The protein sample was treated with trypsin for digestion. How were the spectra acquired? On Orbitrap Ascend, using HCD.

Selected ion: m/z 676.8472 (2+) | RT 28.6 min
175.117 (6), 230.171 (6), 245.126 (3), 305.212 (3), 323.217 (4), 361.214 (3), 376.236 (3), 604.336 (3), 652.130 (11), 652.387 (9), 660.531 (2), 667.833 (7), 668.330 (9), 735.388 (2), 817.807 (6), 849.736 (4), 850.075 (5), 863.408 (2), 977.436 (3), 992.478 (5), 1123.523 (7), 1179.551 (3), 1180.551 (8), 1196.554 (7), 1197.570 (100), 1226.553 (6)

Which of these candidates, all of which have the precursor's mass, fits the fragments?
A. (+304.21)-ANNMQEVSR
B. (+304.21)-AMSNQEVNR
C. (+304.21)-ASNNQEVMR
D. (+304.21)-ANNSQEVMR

A fits best.

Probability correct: 99%
Identified fragments: y1 at 175.117, y3 at 361.214, y7 at 863.408, y8 at 977.436, b3 at 604.336, b4 at 735.388, b6 at 992.478, y2-NH3 at 245.126, p-H2O++ at 667.833, p-NH3++ at 668.330, intact tag at 305.212